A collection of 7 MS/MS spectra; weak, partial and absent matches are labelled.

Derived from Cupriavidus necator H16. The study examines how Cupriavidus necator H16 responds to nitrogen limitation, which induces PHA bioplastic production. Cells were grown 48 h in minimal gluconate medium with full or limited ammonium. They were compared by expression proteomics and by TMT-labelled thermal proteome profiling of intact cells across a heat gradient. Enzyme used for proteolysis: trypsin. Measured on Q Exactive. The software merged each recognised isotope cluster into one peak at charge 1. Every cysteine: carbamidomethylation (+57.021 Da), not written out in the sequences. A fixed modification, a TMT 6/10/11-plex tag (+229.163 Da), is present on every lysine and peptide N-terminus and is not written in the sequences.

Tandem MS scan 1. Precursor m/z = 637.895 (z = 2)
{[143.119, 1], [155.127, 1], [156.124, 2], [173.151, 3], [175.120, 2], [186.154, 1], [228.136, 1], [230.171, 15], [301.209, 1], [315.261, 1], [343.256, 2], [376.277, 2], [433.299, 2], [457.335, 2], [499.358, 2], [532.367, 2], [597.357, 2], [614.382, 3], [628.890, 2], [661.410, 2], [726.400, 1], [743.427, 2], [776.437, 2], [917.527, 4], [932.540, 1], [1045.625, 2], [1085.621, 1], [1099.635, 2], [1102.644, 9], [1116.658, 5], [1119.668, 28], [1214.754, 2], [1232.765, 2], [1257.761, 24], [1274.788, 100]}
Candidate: LRDEVGK, probability 85%; IRDEVGK, probability 5%
Formula: C50[13C]8H101N13[15N]2O16
Ions assigned (top candidate): 376.277 = y1+ | 433.299 = y2+ | 532.367 = y3+ | 661.410 = y4+ | 776.437 = y5+ | 932.540 = y6+ | 343.256 = b1+ | 499.358 = b2+ | 614.382 = b3+ | 743.427 = b4+ | 597.357 = b3-NH3+ | 726.400 = b4-NH3+ | 315.261 = a1+ | 628.890 = precursor-H2O++ | 1274.788 = precursor+ | 230.171 = tag ion

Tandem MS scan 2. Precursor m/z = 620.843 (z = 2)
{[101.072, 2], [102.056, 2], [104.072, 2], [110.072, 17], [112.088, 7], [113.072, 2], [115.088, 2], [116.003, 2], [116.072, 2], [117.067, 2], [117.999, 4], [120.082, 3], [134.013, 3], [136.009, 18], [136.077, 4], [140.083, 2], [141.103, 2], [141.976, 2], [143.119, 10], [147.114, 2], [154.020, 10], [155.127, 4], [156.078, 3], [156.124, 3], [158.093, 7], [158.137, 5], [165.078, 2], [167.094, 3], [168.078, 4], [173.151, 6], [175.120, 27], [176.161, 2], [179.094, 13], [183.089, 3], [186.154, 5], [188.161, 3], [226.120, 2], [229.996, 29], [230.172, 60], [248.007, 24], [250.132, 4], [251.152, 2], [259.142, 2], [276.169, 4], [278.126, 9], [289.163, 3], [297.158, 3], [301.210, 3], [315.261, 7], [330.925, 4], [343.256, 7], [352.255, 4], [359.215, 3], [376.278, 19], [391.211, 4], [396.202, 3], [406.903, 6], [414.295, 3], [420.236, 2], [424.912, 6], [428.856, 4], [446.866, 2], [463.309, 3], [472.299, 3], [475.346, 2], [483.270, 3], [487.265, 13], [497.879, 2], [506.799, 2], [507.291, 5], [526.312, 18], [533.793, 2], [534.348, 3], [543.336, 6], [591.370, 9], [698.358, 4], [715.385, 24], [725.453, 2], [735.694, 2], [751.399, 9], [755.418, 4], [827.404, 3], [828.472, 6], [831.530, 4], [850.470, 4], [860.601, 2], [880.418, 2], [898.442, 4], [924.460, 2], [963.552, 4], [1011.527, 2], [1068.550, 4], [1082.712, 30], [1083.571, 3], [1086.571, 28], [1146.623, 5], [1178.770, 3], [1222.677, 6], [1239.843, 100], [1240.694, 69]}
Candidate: LAEGDIHTR, probability 80%
Ions assigned: 175.120 = y1+ | 276.169 = y2+ | 526.312 = y4+ | 698.358 = y6+ | 827.404 = y7+ | 898.442 = y8+ | 343.256 = b1+ | 414.295 = b2+ | 543.336 = b3+ | 715.385 = b5+ | 828.472 = b6+ | 483.270 = b7++ | 533.793 = b8++ | 158.093 = y1-NH3+ | 259.142 = y2-NH3+ | 396.202 = y3-NH3+ | 315.261 = a1+ | 1240.694 = precursor+ | 102.056 = imm. E | 110.072 = imm. H | 112.088 = imm. R-NH3 | 230.172 = tag ion

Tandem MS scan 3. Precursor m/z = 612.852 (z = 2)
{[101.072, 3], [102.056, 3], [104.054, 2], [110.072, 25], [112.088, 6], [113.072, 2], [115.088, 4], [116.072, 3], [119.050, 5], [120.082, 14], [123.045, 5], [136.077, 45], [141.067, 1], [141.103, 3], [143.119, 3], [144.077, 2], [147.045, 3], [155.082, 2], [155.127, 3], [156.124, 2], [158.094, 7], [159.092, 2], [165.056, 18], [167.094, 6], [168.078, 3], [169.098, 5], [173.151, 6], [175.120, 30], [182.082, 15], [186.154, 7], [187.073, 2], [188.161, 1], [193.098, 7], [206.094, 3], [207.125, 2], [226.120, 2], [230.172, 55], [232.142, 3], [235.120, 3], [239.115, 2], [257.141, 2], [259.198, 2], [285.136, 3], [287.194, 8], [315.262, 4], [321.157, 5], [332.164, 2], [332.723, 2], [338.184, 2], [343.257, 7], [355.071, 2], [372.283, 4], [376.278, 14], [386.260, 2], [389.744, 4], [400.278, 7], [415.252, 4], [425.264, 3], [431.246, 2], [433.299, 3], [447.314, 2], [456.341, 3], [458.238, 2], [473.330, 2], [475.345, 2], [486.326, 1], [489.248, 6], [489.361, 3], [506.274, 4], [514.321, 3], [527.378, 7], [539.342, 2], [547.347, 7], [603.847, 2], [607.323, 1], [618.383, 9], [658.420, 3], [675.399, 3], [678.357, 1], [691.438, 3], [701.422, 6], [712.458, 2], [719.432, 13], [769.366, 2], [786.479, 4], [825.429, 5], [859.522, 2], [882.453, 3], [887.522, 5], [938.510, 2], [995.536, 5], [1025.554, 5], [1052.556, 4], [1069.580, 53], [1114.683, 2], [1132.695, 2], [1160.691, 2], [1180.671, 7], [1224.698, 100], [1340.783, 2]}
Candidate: GLFATPAYR, probability 95%
Formula: C55[13C]4H90N13[15N]O14
Ions assigned: 175.120 = y1+ | 338.184 = y2+ | 506.274 = y4+ | 607.323 = y5+ | 678.357 = y6+ | 825.429 = y7+ | 938.510 = y8+ | 287.194 = b1+ | 400.278 = b2+ | 547.347 = b3+ | 618.383 = b4+ | 719.432 = b5+ | 887.522 = b7+ | 158.094 = y1-NH3+ | 321.157 = y2-NH3+ | 489.248 = y4-NH3+ | 701.422 = b5-H2O+ | 259.198 = a1+ | 372.283 = a2+ | 691.438 = a5+ | 859.522 = a7+ | 603.847 = precursor-H2O++ | 1224.698 = precursor+ | 332.164 = PAY internal | 112.088 = imm. R-NH3 | 120.082 = imm. F | 136.077 = imm. Y | 230.172 = tag ion

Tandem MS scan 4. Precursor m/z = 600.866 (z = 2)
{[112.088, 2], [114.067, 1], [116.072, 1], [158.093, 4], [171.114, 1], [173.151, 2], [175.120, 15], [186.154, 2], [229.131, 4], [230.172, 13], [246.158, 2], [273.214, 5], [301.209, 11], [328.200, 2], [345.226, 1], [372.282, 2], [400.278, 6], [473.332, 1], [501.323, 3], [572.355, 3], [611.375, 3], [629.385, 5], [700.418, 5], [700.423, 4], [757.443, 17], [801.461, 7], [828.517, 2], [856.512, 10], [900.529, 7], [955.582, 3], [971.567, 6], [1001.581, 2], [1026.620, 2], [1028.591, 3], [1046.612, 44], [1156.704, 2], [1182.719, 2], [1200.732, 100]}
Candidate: AVTQAGVVAR, probability 99%
Formula: C49[13C]4H94N15[15N]O15
Ions assigned: 175.120 = y1+ | 246.158 = y2+ | 345.226 = y3+ | 572.355 = y6+ | 801.461 = y8+ | 900.529 = y9+ | 301.209 = b1+ | 400.278 = b2+ | 501.323 = b3+ | 629.385 = b4+ | 700.418 = b5+ | 757.443 = b6+ | 856.512 = b7+ | 955.582 = b8+ | 1026.620 = b9+ | 158.093 = y1-NH3+ | 229.131 = y2-NH3+ | 328.200 = y3-NH3+ | 611.375 = b4-H2O+ | 273.214 = a1+ | 372.282 = a2+ | 473.332 = a3+ | 828.517 = a7+ | 1200.732 = precursor+ | 112.088 = imm. R-NH3 | 230.172 = tag ion

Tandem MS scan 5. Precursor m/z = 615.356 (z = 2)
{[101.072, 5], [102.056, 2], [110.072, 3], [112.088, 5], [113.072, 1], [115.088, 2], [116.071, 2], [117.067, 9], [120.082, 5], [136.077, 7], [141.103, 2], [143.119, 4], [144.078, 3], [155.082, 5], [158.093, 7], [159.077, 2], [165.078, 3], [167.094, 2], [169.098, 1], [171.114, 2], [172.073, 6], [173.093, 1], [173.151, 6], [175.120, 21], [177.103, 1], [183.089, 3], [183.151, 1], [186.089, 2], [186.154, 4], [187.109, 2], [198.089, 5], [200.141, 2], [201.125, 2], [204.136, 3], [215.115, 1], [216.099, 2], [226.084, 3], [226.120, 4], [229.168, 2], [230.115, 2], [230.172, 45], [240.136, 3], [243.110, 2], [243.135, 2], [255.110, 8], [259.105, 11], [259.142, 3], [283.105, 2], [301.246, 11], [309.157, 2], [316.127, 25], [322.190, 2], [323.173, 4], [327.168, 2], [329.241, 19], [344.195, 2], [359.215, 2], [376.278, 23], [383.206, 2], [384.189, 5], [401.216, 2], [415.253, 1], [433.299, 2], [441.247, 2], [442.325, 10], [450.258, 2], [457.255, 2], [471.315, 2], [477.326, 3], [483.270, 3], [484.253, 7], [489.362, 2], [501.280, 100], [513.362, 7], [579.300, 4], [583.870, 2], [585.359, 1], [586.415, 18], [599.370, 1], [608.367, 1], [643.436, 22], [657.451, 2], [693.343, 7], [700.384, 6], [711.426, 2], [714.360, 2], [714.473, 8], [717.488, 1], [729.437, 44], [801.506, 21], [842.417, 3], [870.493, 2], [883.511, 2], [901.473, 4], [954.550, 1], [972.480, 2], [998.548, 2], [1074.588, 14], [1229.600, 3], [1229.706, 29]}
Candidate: VLATDPGATR, probability 85%
Formula: C50[13C]4H93N14[15N]O17
Ions assigned: 175.120 = y1+ | 501.280 = y5+ | 901.473 = y9+ | 329.241 = b1+ | 442.325 = b2+ | 513.362 = b3+ | 729.437 = b5+ | 883.511 = b7+ | 954.550 = b8+ | 158.093 = y1-NH3+ | 259.142 = y2-NH3+ | 483.270 = y5-H2O+ | 484.253 = y5-NH3+ | 711.426 = b5-H2O+ | 301.246 = a1+ | 1229.706 = precursor+ | 226.120 = PGA internal | 230.115 = GAT internal | 327.168 = PGAT internal | 112.088 = imm. R-NH3 | 230.172 = tag ion

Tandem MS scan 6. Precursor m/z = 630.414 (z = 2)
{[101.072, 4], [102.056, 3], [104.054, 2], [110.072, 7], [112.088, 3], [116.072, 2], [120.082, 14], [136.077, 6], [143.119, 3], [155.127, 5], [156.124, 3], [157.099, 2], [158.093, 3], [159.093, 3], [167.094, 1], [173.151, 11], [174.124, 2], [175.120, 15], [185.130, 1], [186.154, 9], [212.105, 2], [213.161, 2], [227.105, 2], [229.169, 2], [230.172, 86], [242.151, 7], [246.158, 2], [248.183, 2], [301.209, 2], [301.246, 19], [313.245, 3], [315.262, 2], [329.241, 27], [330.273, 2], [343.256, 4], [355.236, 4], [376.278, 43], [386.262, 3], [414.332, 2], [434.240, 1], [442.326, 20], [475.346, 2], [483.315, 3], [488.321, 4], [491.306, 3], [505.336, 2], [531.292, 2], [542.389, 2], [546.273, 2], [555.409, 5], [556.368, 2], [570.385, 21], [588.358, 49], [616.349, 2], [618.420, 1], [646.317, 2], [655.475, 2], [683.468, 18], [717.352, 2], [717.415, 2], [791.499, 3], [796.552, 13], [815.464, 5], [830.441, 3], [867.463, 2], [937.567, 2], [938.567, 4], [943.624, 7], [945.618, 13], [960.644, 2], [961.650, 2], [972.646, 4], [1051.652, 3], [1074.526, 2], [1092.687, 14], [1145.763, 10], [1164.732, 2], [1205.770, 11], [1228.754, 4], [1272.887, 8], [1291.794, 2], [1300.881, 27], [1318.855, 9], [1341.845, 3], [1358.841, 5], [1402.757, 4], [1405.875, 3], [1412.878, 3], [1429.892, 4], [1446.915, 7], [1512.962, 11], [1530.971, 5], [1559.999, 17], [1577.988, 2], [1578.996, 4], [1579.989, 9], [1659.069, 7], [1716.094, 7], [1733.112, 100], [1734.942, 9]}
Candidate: none found

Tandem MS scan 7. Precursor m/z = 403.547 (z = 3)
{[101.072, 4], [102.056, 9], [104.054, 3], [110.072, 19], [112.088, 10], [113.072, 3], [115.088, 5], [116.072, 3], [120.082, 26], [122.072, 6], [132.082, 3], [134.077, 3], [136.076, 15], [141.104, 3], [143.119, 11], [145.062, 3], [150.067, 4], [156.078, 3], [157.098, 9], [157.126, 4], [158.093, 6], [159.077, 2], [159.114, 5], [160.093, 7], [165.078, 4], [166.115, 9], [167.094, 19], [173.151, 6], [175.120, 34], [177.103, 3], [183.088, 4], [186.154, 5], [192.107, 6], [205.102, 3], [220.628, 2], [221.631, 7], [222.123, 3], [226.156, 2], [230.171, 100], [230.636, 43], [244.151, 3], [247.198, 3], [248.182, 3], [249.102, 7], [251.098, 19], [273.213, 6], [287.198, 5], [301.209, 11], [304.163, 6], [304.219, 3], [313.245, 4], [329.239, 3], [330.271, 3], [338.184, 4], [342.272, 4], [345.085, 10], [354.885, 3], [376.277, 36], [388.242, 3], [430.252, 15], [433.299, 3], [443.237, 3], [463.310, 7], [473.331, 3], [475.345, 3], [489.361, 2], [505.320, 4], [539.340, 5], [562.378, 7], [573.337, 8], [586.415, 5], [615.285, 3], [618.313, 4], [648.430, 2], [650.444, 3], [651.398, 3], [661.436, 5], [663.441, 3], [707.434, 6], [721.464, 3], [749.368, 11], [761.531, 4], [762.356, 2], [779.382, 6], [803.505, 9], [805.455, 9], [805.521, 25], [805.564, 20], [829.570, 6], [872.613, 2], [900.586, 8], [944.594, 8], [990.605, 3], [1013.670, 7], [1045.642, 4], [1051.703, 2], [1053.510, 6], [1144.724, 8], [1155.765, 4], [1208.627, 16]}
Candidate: AEFGDERR, probability 60%
Ions assigned: 175.120 = y1+ | 166.115 = y2++ | 230.636 = y3++ | 779.382 = y6+ | 301.209 = b1+ | 430.252 = b2+ | 749.368 = b5+ | 158.093 = y1-NH3+ | 443.237 = y3-NH3+ | 221.631 = y3-H2O++ | 222.123 = y3-NH3++ | 615.285 = y5-NH3+ | 762.356 = y6-NH3+ | 273.213 = a1+ | 1208.627 = precursor+ | 102.056 = imm. E | 112.088 = imm. R-NH3 | 120.082 = imm. F | 230.171 = tag ion